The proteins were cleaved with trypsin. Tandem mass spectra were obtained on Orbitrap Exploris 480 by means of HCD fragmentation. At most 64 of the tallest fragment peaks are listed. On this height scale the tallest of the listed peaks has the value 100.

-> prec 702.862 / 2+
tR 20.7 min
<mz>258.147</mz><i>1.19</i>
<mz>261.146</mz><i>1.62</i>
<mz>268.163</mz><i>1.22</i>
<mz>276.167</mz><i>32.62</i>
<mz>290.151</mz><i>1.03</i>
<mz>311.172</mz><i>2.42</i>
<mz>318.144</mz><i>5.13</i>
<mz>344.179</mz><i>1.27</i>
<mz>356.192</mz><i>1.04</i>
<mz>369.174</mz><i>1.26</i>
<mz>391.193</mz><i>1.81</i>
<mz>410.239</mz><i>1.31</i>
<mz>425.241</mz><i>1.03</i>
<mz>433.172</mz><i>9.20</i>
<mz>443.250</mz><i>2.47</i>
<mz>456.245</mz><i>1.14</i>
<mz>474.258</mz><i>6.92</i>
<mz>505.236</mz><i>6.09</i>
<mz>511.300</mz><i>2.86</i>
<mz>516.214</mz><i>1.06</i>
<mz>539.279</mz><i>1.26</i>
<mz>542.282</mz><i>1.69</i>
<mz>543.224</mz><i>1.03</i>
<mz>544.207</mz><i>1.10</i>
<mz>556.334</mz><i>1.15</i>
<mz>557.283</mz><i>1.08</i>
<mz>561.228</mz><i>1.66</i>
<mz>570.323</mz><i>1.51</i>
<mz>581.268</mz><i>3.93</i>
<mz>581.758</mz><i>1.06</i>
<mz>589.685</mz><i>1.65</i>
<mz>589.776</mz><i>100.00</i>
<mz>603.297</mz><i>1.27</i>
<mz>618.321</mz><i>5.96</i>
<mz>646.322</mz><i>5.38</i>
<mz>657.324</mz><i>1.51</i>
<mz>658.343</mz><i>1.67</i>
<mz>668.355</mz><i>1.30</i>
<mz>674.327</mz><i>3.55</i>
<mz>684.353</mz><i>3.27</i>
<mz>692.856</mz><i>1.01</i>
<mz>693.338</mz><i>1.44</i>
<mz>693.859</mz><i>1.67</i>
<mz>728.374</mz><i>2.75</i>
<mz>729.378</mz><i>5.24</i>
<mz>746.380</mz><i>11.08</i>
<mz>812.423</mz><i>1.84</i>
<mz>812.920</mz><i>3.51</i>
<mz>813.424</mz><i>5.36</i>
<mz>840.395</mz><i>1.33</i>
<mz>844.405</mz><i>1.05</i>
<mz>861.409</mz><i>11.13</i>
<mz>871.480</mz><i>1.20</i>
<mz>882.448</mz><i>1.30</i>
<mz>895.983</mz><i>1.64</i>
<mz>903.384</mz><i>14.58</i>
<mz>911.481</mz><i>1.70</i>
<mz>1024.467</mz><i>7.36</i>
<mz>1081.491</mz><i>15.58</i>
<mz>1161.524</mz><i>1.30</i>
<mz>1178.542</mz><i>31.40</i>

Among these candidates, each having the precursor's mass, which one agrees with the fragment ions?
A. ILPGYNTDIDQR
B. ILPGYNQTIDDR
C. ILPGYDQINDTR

Best fit: C
Matches among the b and y ions: 6 for A, 7 for B and 11 for C.

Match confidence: very strong
Explained peaks:
ion	m/z
int(LPG)	268.163
y2	276.167
int(PGY)	318.144
int(QIN)	356.192
y3	391.193
int(PGYD)	433.172
y4	505.236
int(PGYDQ)	561.228
y10-NH3++	581.268
y10++	589.776
y5	618.321
y11++	646.322
p-H2O++	693.859
y6-H2O	728.374
y6	746.380
y7	861.409
y8	1024.467
y9	1081.491
y10-NH3	1161.524
y10	1178.542